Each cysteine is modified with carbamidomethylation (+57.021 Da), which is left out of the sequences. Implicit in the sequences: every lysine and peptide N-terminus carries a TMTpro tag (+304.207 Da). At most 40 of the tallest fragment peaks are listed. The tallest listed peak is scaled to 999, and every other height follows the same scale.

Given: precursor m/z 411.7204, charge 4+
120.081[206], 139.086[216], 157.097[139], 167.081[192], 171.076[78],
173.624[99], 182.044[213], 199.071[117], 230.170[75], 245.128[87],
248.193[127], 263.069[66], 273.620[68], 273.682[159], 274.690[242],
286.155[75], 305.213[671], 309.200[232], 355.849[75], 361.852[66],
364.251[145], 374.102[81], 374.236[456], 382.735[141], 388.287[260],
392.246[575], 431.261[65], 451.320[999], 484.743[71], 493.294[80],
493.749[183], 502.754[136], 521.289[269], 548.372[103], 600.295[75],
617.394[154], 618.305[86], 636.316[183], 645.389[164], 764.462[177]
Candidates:
* SEDM(ox)PFS(-h2o)PK 90%
Monoisotopic mass: 1642.8522 Da; Error: +0.2 ppm; Bonds covered: 8 of 8; Organism: Homo sapiens; Neutral mass: 1642.852 Da; Order taken from the database: none
What each peak is: y1 = 451.320 | y2 = 548.372 | y2²⁺ = 274.690 | y3 = 617.394 | y3²⁺ = 309.200 | y4 = 764.462 | y4²⁺ = 382.735 | y5²⁺ = 431.261 | b1 = 392.246 | b2 = 521.289 | b3 = 636.316 | b3-H2O = 618.305 | a1 = 364.251 | a2 = 493.294 | internal-S(-h2o)P-CO = 139.086 | internal-S(-h2o)P = 167.081 | internal-PF = 245.128 | internal-DM(ox) = 263.069 | imm(F) = 120.081 | tag ion = 305.213

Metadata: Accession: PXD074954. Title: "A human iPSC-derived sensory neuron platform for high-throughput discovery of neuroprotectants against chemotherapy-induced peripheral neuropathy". The origin of the sample is Homo sapiens. Sample conditions: run type: fraction series; extract: Fe-NTA phosphopeptide enrichment; fraction: 16. Digestion was done with trypsin. Which instrument and fragmentation? Orbitrap Ascend and HCD.